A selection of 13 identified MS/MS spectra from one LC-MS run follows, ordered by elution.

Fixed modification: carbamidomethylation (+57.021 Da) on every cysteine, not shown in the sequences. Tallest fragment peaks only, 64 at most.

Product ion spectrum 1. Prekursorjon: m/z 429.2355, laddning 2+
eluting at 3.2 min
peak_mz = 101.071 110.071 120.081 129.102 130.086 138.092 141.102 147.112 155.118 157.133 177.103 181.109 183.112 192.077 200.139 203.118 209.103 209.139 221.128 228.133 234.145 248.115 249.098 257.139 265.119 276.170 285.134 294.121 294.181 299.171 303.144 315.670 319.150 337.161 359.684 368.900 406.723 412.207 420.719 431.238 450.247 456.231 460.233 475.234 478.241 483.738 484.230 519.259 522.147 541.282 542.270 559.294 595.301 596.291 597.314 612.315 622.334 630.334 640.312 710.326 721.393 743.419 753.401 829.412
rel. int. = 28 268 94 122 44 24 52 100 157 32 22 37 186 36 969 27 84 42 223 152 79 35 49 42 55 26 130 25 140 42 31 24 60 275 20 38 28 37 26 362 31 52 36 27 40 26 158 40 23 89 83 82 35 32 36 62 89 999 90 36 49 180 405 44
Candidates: {"NLAQHFK": "secure, 99%"}
Modifications: none | Mass error: +1.1 ppm
Peak labels: 147.112 (y1) | 294.181 (y2) | 431.238 (y3) | 559.294 (y4) | 630.334 (y5) | 315.670 (y5++) | 743.419 (y6) | 228.133 (b2) | 299.171 (b3) | 129.102 (y1-H2O) | 130.086 (y1-NH3) | 276.170 (y2-H2O) | 541.282 (y4-H2O) | 542.270 (y4-NH3) | 200.139 (a2) | 420.719 (prec-NH3++) | 257.139 (internal HF-CO) | 285.134 (internal HF) | 337.161 (internal AQH) | 450.247 (internal LAQH) | 484.230 (internal AQHF) | 101.071 (imm. Q) | 110.071 (imm. H) | 120.081 (imm. F)

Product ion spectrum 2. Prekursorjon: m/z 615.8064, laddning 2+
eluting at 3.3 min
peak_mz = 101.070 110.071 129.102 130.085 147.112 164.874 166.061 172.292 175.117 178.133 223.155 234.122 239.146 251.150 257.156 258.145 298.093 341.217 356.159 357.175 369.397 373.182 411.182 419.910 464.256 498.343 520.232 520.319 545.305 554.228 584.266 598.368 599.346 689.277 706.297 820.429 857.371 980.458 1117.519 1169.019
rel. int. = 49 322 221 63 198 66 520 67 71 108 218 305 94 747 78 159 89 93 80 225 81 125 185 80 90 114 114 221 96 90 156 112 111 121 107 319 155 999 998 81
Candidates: {"IHCFQGNVQK": "secure, 99%"}
Modifications: only the fixed ones | Mass error: +0.6 ppm
Peak labels: 147.112 (y1) | 545.305 (y5) | 820.429 (y7) | 980.458 (y8) | 1117.519 (y9) | 251.150 (b2) | 411.182 (b3) | 857.371 (b7) | 129.102 (y1-H2O) | 130.085 (y1-NH3) | 258.145 (y2-NH3) | 223.155 (a2) | 101.070 (imm. Q) | 110.071 (imm. H)

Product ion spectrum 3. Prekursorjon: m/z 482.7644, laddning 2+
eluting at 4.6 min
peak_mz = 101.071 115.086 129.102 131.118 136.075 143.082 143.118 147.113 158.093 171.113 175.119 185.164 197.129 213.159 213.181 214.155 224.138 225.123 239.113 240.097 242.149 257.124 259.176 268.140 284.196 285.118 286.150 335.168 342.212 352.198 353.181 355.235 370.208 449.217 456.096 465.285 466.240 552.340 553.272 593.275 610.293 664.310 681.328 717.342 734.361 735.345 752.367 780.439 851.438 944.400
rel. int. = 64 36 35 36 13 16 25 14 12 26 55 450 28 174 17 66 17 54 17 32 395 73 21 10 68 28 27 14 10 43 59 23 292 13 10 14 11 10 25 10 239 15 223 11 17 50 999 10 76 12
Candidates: {"LVAAGSYQR": "secure, 99%"}
Modifications: none | Mass error: +0.5 ppm
Peak labels: 175.119 (y1) | 466.240 (y3) | 553.272 (y4) | 610.293 (y5) | 681.328 (y6) | 752.367 (y7) | 851.438 (y8) | 213.159 (b2) | 284.196 (b3) | 355.235 (b4) | 158.093 (y1-NH3) | 286.150 (y2-NH3) | 449.217 (y3-NH3) | 664.310 (y6-NH3) | 734.361 (y7-H2O) | 735.345 (y7-NH3) | 185.164 (a2) | 115.086 (internal AA-CO) | 143.082 (internal AA) | 143.118 (internal VA-CO) | 171.113 (internal VA) | 242.149 (internal VAA) | 101.071 (imm. Q) | 136.075 (imm. Y)

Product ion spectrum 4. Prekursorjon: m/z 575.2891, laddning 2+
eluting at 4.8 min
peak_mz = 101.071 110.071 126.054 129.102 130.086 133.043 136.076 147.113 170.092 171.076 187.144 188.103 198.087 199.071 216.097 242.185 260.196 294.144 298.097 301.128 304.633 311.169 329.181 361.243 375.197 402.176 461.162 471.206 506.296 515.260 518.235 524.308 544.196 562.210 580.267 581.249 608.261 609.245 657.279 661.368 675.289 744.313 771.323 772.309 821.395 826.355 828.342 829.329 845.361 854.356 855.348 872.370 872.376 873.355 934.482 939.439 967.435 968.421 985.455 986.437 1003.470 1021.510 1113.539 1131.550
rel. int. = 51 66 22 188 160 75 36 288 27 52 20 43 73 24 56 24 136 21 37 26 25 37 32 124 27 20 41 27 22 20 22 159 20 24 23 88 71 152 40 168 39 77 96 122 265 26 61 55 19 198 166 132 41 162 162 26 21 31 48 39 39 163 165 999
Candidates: {"QSLCHYTLK": "secure, 99%"}
Modifications: only the fixed ones | Mass error: -1.0 ppm
Peak labels: 147.113 (y1) | 260.196 (y2) | 361.243 (y3) | 524.308 (y4) | 661.368 (y5) | 821.395 (y6) | 934.482 (y7) | 1021.510 (y8) | 216.097 (b2) | 329.181 (b3) | 1003.470 (b8) | 129.102 (y1-H2O) | 130.086 (y1-NH3) | 242.185 (y2-H2O) | 506.296 (y4-H2O) | 198.087 (b2-H2O) | 199.071 (b2-NH3) | 311.169 (b3-H2O) | 471.206 (b4-H2O) | 608.261 (b5-H2O) | 609.245 (b5-NH3) | 304.633 (b5-H2O++) | 771.323 (b6-H2O) | 772.309 (b6-NH3) | 872.370 (b7-H2O) | 873.355 (b7-NH3) | 985.455 (b8-H2O) | 986.437 (b8-NH3) | 101.071 (a1) | 188.103 (a2) | 298.097 (internal CH) | 301.128 (internal HY) | 402.176 (internal HYT) | 461.162 (internal CHY) | 515.260 (internal HYTL) | 562.210 (internal CHYT) | 110.071 (imm. H) | 133.043 (imm. C(cam)) | 136.076 (imm. Y)

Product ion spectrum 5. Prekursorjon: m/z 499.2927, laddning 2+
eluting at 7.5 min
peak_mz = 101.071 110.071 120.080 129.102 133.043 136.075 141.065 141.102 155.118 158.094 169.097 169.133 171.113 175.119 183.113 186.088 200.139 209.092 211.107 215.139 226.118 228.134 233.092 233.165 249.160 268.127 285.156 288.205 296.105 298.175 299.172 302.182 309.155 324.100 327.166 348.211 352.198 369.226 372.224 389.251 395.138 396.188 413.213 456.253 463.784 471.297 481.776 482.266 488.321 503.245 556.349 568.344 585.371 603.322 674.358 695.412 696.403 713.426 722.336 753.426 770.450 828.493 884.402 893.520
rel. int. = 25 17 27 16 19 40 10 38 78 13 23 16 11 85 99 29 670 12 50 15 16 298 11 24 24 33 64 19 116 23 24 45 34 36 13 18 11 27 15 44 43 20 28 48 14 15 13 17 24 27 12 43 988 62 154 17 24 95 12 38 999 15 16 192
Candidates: {"NLGQPVTLR": "secure, 99%"}
Modifications: none | Mass error: -0.8 ppm
Peak labels: 175.119 (y1) | 288.205 (y2) | 389.251 (y3) | 488.321 (y4) | 585.371 (y5) | 713.426 (y6) | 770.450 (y7) | 228.134 (b2) | 285.156 (b3) | 413.213 (b4) | 158.094 (y1-NH3) | 372.224 (y3-NH3) | 568.344 (y5-NH3) | 695.412 (y6-H2O) | 696.403 (y6-NH3) | 348.211 (y6-H2O++) | 753.426 (y7-NH3) | 211.107 (b2-NH3) | 268.127 (b3-NH3) | 396.188 (b4-NH3) | 200.139 (a2) | 171.113 (internal LG) | 186.088 (internal GQ) | 215.139 (internal TL) | 226.118 (internal QP) | 298.175 (internal PVT) | 299.172 (internal LGQ) | 101.071 (imm. Q)

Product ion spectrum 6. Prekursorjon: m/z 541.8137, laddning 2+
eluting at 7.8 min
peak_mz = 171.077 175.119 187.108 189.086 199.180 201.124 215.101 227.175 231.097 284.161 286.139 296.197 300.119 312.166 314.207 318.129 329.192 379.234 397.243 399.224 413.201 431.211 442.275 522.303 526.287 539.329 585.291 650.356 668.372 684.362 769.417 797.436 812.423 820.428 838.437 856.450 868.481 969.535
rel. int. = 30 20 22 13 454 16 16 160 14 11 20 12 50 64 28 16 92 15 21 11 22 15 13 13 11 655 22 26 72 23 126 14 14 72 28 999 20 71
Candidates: {"IISTEPLPGR": "secure, 99%"}
Modifications: none | Mass error: -0.3 ppm
Peak labels: 175.119 (y1) | 329.192 (y3) | 442.275 (y4) | 539.329 (y5) | 668.372 (y6) | 769.417 (y7) | 856.450 (y8) | 969.535 (y9) | 227.175 (b2) | 314.207 (b3) | 312.166 (y3-NH3) | 522.303 (y5-NH3) | 650.356 (y6-H2O) | 838.437 (y8-H2O) | 296.197 (b3-H2O) | 397.243 (b4-H2O) | 526.287 (b5-H2O) | 199.180 (a2) | 171.077 (internal ST-H2O) | 189.086 (internal ST) | 201.124 (internal IS) | 231.097 (internal TE) | 300.119 (internal STE-H2O) | 318.129 (internal STE) | 431.211 (internal ISTE)

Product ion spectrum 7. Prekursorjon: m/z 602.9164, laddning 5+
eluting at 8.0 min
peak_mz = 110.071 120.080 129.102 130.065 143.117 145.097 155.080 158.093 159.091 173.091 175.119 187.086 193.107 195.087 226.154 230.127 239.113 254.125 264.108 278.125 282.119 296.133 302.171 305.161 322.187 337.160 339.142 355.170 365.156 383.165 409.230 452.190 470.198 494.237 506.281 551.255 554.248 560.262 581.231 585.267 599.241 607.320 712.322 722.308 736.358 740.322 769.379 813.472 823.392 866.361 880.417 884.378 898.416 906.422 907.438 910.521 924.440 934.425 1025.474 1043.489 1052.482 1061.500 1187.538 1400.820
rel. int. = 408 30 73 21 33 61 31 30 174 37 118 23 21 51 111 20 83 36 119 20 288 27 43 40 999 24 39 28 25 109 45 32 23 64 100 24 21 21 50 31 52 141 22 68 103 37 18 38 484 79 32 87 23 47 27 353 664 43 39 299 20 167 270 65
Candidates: {"TAWAETSRPPETEPGPPAPKPPLPPPHR": "probable, 90%"}
Modifications: none | Mass error: -0.2 ppm
Peak labels: 175.119 (y1) | 409.230 (y3) | 506.281 (y4) | 302.171 (y5++) | 813.472 (y7) | 910.521 (y8) | 1400.820 (y13) | 173.091 (b2) | 158.093 (y1-NH3) | 155.080 (b2-H2O) | 145.097 (a2) | 554.248 (internal PPETE) | 110.071 (imm. H) | 159.091 (imm. W)

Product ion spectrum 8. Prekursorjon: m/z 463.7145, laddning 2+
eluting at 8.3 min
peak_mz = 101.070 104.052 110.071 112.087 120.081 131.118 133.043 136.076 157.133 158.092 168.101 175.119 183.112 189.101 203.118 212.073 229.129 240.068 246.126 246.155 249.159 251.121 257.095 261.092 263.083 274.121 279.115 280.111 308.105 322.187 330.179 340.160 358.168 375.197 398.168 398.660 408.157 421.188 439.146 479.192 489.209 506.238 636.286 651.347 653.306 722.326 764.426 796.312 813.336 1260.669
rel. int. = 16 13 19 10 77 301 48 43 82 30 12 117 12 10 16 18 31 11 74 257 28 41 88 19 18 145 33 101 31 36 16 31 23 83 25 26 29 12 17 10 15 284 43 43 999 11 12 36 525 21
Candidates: {"LCFMEAR": "secure, 99%"}
Modifications: only the fixed ones | Mass error: -0.6 ppm
Peak labels: 175.119 (y1) | 246.155 (y2) | 375.197 (y3) | 506.238 (y4) | 653.306 (y5) | 813.336 (y6) | 274.121 (b2) | 421.188 (b3) | 158.092 (y1-NH3) | 229.129 (y2-NH3) | 358.168 (y3-NH3) | 489.209 (y4-NH3) | 796.312 (y6-NH3) | 398.168 (y6-H2O++) | 398.660 (y6-NH3++) | 246.126 (a2) | 251.121 (internal FM-CO) | 261.092 (internal ME) | 279.115 (internal FM) | 280.111 (internal CF-CO) | 308.105 (internal CF) | 408.157 (internal FME) | 439.146 (internal CFM) | 479.192 (internal FMEA) | 104.052 (imm. M) | 112.087 (imm. R-NH3) | 120.081 (imm. F) | 133.043 (imm. C(cam))

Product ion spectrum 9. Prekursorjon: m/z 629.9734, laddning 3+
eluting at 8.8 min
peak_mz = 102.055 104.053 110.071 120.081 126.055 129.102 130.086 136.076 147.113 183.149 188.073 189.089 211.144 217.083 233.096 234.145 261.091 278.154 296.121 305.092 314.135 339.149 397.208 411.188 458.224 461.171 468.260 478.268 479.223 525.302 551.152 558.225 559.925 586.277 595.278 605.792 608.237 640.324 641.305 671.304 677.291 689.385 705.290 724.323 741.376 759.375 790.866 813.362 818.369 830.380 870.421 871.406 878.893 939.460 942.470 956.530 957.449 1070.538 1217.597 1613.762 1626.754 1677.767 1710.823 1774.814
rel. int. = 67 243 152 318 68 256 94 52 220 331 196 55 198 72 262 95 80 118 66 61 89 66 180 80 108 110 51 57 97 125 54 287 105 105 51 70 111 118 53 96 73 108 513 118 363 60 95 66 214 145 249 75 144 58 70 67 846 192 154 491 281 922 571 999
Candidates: {"IPPSEM[+15.9949]FLSETDKYSK": "secure, 99%"}
Modifications: oxidation on M6 | Mass error: +0.6 ppm
Peak labels: 147.113 (y1) | 234.145 (y2) | 397.208 (y3) | 525.302 (y4) | 640.324 (y5) | 741.376 (y6) | 870.421 (y7) | 957.449 (y8) | 479.223 (y8++) | 1070.538 (y9) | 1217.597 (y10) | 790.866 (y13++) | 1677.767 (y14) | 559.925 (y14+++) | 1774.814 (y15) | 211.144 (b2) | 671.304 (b6) | 818.369 (b7) | 871.406 (b15++) | 129.102 (y1-H2O) | 130.086 (y1-NH3) | 1613.762 (y14-CH4SO) | 830.380 (y14-H2O++) | 1710.823 (y15-CH4SO) | 183.149 (a2) | 217.083 (internal SE) | 296.121 (internal PSE-H2O) | 314.135 (internal PSE) | 411.188 (internal PPSE) | 461.171 (internal PSEM[+15.9949]) | 558.225 (internal PPSEM[+15.9949]) | 608.237 (internal PSEM[+15.9949]F) | 705.290 (internal PPSEM[+15.9949]F) | 102.055 (imm. E) | 104.053 (imm. M) | 120.081 (imm. F) | 136.076 (imm. Y)

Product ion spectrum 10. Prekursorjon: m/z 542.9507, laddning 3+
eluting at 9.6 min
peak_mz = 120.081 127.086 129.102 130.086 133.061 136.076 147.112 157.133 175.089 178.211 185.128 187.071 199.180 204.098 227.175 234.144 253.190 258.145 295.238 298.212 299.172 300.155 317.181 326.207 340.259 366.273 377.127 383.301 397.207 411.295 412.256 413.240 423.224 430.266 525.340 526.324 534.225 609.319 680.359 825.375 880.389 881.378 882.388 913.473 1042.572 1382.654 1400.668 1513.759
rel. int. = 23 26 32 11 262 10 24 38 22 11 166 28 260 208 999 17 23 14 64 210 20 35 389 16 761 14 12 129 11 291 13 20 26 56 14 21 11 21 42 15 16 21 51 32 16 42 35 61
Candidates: {"ILEDDKGAFQLYSK": "probable, 90%"}
Modifications: none | Mass error: +0.1 ppm
Peak labels: 147.112 (y1) | 234.144 (y2) | 397.207 (y3) | 913.473 (y8) | 1400.668 (y12) | 1513.759 (y13) | 227.175 (b2) | 129.102 (y1-H2O) | 130.086 (y1-NH3) | 1382.654 (y12-H2O) | 199.180 (a2) | 120.081 (imm. F) | 136.076 (imm. Y)

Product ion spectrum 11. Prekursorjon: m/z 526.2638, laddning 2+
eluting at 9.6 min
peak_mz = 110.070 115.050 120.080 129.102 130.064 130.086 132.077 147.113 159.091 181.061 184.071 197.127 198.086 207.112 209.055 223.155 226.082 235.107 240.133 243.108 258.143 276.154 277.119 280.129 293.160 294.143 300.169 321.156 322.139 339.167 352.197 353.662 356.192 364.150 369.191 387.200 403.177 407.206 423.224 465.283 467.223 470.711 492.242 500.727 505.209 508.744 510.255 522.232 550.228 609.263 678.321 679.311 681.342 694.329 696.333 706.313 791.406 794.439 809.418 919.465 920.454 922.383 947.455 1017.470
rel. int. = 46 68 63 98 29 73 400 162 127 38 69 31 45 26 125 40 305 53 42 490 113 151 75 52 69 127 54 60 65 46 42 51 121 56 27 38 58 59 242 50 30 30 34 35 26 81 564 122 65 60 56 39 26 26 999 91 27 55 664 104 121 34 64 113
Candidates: {"NQIWSFEK": "secure, 99%"}
Modifications: none | Mass error: -0.4 ppm
Peak labels: 147.113 (y1) | 276.154 (y2) | 423.224 (y3) | 510.255 (y4) | 696.333 (y5) | 809.418 (y6) | 243.108 (b2) | 356.192 (b3) | 129.102 (y1-H2O) | 130.086 (y1-NH3) | 258.143 (y2-H2O) | 492.242 (y4-H2O) | 678.321 (y5-H2O) | 679.311 (y5-NH3) | 791.406 (y6-H2O) | 919.465 (y7-H2O) | 920.454 (y7-NH3) | 226.082 (b2-NH3) | 339.167 (b3-NH3) | 207.112 (internal SF-CO) | 235.107 (internal SF) | 277.119 (internal FE) | 300.169 (internal IW) | 364.150 (internal SFE) | 369.191 (internal IWS-H2O) | 387.200 (internal IWS) | 550.228 (internal WSFE) | 120.080 (imm. F) | 159.091 (imm. W)

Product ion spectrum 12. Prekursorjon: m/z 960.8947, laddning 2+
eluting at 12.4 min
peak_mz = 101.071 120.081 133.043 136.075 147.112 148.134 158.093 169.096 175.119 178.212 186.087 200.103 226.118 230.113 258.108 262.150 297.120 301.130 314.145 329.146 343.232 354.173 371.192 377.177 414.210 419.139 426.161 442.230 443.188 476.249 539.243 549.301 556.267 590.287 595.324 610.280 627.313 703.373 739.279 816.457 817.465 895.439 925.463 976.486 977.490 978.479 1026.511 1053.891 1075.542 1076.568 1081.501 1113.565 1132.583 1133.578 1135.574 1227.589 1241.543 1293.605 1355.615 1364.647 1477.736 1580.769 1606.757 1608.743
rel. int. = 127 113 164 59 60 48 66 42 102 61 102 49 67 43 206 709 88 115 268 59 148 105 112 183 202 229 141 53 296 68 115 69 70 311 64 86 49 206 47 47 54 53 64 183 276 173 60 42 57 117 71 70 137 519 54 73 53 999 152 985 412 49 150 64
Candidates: {"[-17.0265]-QFCFNCGENWHDPVK": "probable, 90%"}
Modifications: cyclisation to pyroglutamate on the N-terminus | Mass error: +1.5 ppm
Peak labels: 147.112 (y1) | 343.232 (y3) | 595.324 (y5) | 895.439 (y7) | 1081.501 (y9) | 1241.543 (y10) | 419.139 (b3) | 101.071 (imm. Q) | 120.081 (imm. F) | 133.043 (imm. C(cam))

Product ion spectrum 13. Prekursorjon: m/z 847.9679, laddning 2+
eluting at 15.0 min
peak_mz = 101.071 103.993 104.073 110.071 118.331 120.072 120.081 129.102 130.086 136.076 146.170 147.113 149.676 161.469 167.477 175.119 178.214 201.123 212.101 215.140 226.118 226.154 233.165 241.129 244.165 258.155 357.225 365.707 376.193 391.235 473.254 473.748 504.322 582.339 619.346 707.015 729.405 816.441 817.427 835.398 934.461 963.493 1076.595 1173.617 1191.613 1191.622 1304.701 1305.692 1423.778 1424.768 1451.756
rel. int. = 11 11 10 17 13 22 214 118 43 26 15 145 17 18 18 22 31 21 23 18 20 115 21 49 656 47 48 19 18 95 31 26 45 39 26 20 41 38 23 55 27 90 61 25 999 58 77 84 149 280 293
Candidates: {"TRVPQFSFLDIFPK": "secure, 99%"}
Modifications: none | Mass error: +1.2 ppm
Peak labels: 147.113 (y1) | 244.165 (y2) | 391.235 (y3) | 504.322 (y4) | 619.346 (y5) | 258.155 (b2) | 357.225 (b3) | 582.339 (b5) | 729.405 (b6) | 816.441 (b7) | 963.493 (b8) | 1076.595 (b9) | 1191.613 (b10) | 1304.701 (b11) | 1451.756 (b12) | 129.102 (y1-H2O) | 130.086 (y1-NH3) | 226.154 (y2-H2O) | 241.129 (b2-NH3) | 473.254 (b8-H2O++) | 473.748 (b8-NH3++) | 1173.617 (b10-H2O) | 1423.778 (a12) | 226.118 (internal PQ) | 101.071 (imm. Q) | 120.081 (imm. F)

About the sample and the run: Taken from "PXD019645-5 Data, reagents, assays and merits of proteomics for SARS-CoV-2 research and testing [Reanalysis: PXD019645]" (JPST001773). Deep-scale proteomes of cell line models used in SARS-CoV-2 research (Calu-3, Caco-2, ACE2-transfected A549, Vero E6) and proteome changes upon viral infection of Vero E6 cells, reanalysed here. The peptides come from proteins digested with trypsin. The instrument was Orbitrap Fusion Lumos.